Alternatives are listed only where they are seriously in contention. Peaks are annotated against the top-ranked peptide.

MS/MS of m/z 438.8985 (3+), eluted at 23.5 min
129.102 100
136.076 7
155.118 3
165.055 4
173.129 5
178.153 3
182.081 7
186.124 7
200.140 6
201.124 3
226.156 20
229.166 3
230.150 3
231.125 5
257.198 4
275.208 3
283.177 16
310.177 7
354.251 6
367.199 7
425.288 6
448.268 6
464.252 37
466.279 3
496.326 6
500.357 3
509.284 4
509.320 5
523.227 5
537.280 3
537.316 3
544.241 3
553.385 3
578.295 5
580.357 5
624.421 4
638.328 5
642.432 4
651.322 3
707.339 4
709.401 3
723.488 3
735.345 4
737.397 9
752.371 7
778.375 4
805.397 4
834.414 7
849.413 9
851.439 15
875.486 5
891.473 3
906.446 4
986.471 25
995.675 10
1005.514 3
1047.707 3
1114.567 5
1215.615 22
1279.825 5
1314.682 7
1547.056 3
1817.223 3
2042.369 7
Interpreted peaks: Imm-Y 136.076, a2 173.129, y1 182.081, b2 201.124, PGK internal 283.177, y2 310.177, y3 367.199, b4-H2O 448.268, y4 464.252, b4 466.279, a5 509.320, b5 537.316, y5 578.295, y6 707.339, a7 709.401, b7 737.397, y7 778.375, b8-NH3 834.414, y8 849.413, b8 851.439, y9 986.471, b10 1005.514, y10 1114.567, y11 1215.615, precursor 1314.682
Suggested sequence: VTKHAAENPGKY
Confidence in the match: 0.99
Theoretical neutral mass: 1313.6728 Da; Cleavages seen: 11 of 11; Precursor neutral mass: 1313.674 Da

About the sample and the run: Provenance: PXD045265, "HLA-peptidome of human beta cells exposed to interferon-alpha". The sample originates from Homo sapiens. Sample details: strain: ECN90 beta-cell line; material: pancreatic beta cells; treatment: interferon-alpha; fraction: even HPLC fractions pool. Undigested sample; no protease applied. The instrument was Q Exactive HF.